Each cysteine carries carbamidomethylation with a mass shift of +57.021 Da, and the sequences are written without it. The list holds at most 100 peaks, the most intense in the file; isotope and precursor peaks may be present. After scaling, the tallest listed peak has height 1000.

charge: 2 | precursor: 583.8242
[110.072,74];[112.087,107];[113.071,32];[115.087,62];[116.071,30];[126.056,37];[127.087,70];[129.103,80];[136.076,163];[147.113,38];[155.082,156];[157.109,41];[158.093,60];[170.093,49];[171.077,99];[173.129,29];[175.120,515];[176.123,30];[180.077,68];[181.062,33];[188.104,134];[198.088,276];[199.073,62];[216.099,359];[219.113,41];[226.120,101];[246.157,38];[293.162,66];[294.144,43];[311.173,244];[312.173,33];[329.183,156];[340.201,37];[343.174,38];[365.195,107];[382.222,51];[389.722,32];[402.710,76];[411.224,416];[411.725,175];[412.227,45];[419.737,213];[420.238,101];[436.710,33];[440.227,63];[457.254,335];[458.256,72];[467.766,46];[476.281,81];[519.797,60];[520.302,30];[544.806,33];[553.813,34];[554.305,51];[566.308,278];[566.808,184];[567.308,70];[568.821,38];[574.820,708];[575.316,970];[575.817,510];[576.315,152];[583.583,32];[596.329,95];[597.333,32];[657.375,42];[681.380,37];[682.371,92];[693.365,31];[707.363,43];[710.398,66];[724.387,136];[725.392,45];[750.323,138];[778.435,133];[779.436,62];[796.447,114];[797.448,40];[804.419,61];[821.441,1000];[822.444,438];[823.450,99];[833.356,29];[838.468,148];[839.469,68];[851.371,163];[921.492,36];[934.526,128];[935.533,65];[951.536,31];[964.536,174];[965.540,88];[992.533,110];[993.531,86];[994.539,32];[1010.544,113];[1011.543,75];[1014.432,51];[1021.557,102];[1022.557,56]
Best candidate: QSLPQRPNAR
Confidence in the match: almost certain, 99%
PTMs: none
Elemental formula: C48H83N19O15
Theoretical neutral mass: 1165.6316 Da
Error: +1.9 ppm
Explained intensity: 73%
Bonds covered: 6 of 9
Observed mass: 1165.634 Da
Stretches of unproven order: P4-R6, P7-N8
Explained peaks: y1 (175.12), y2 (246.16), y4 (457.25), y7 (838.47), y7 2+ (419.74), y8 2+ (476.28), y9 2+ (519.80), b2 (216.10), b3 (329.18), b6 (710.40), b8 (921.49), b9 (992.53), y1-H2O (157.11), y1-NH3 (158.09), y3-NH3 (343.17), y4-NH3 (440.23), y5-NH3 (596.33), y6-NH3 (724.39), y7-NH3 (821.44), y7-NH3 2+ (411.22), y8-NH3 (934.53), y8-NH3 2+ (467.77), y9-NH3 (1021.56), b2-H2O (198.09), b2-NH3 (199.07), b3-H2O (311.17), b6-NH3 (693.37), a2 (188.10), a9 (964.54), prec-H2O 2+ (574.82), prec-NH3 2+ (575.32), int(PQ) (226.12), int(PQR) (382.22), Imm-R-NH3 (112.09), y1 isotope (176.12), b3-H2O isotope (312.17), y7-NH3 2+ isotope (411.73), y7-NH3 2+ 2nd isotope (412.23), y7 2+ isotope (420.24), y4 isotope (458.26), y9 2+ isotope (520.30), prec-NH3 2+ isotope (575.82), prec-NH3 2+ 2nd isotope (576.32), y5-NH3 isotope (597.33), y6-NH3 isotope (725.39), y7-NH3 isotope (822.44), y7-NH3 2nd isotope (823.45), y7 isotope (839.47), y8-NH3 isotope (935.53), a9 isotope (965.54), b9 isotope (993.53), b9 2nd isotope (994.54), y9-NH3 isotope (1022.56)

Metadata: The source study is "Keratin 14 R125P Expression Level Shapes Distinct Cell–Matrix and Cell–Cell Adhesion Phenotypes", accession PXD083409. Species sampled: Homo sapiens. Experimental condition: material: integrin adhesion complexes from keratinocytes; time: 72 h culture; extract: DTBP-crosslinked integrin adhesion complex isolation, in-gel trypsin digestion. Enzyme: trypsin. The peptides were measured on Q Exactive HF.